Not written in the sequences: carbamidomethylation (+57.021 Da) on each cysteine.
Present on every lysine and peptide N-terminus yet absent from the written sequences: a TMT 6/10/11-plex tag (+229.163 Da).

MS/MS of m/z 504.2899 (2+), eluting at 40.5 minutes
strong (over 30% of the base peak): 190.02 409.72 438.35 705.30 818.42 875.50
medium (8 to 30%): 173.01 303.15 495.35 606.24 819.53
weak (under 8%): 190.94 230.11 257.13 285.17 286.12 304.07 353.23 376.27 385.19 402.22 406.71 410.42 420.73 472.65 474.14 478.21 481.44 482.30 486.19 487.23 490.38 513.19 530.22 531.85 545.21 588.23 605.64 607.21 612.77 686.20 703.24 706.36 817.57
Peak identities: {"190.02": "y2", "402.22": "y4", "478.21": "b2", "606.24": "b3", "705.30": "b4", "818.42": "b5", "875.50": "b6", "173.01": "y2-NH3", "285.17": "y3-H2O", "286.12": "y3-NH3", "303.15": "y3 or a1", "495.35": "precursor-H2O²⁺", "607.21": "b3+i", "706.36": "b4+i", "819.53": "b5+i"}
Ranked matches:
  TFQVLGN [firm, 99%]
PTMs: only the fixed ones | Elemental formula: C43[13C]4H75N10[15N]O13 | Mass error: +0.2 ppm | Bond coverage: 5 of 6 | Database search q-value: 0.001 | From protein: Methylcrotonoyl-CoA carboxylase subunit alpha, mitochondrial (MCCC1, Q96RQ3) | Residues whose order the peaks leave open: T1-F2

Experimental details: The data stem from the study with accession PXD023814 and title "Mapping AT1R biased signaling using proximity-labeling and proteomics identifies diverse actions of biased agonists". Taxonomy: Homo sapiens. Experimental condition: material: cells (streptavidin-enriched proximity-labeled proteins); genotype: doxycycline-inducible AT1R-APEX overexpression; extract: biotin-streptavidin enrichment; method: TMT multiplexed labeling, Orbitrap. Proteins were proteolysed with trypsin. Dissociation method: CID. Fragment tolerance: 0.5 m/z.